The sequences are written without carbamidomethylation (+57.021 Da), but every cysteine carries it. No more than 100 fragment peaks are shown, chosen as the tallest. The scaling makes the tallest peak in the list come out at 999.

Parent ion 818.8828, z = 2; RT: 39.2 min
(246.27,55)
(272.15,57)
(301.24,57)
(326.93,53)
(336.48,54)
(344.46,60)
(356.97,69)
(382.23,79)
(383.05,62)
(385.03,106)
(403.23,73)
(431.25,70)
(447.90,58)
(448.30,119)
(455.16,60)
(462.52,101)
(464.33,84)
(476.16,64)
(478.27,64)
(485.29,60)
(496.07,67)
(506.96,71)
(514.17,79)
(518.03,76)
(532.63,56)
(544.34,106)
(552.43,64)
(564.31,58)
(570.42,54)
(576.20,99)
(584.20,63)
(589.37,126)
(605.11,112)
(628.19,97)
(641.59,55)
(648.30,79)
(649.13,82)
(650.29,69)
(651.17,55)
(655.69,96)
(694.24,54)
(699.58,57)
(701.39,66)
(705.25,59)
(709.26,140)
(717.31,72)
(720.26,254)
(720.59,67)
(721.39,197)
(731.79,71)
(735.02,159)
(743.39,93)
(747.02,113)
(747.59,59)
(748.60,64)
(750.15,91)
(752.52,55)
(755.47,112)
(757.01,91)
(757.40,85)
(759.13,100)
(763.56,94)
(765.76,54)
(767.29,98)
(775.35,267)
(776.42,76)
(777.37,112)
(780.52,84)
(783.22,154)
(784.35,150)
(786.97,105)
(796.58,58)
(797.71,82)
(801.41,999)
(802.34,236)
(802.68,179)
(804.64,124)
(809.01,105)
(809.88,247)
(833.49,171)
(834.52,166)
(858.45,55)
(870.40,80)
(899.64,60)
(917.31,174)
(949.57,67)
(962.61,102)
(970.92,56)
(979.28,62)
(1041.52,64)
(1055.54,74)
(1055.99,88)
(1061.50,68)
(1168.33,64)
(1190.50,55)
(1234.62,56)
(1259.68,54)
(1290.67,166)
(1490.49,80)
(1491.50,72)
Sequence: GESEDSAQLGSGATTVK (confidence 0.99)
Formula: C65H109N19O30
Bond coverage: 8 of 16
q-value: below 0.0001
From protein: G-patch domain-containing protein (AB1Y20_022648, A0AB34JK86)
Position in protein: 98-114
Marked peaks: 448.30 y4 | 576.20 y6 | 720.26 y8 | 833.49 y9 | 1234.62 y13 | 403.23 b4 | 605.11 b6 | 917.31 b9 | 1061.50 b11 | 1290.67 b14 | 1490.49 b16 | 431.25 y4-NH3 | 385.03 b4-H2O | 648.30 a7 | 809.88 parent-H2O^2 | 1491.50 b16+i

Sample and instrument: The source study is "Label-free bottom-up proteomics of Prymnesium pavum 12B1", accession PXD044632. Species of origin: Prymnesium parvum. Lyophilized cells lysed in urea/SDS buffer, sonicated, reduced (DTT), alkylated (IAA), trypsin digested; nanoLC C18 (150 mm) 183-min gradient, Orbitrap Fusion positive mode, data-dependent HCD with ion-trap MS2. The digestion used trypsin. Recorded with CID fragmentation (instrument: Orbitrap Fusion). MS2 resolution: low (0.5 m/z tolerance).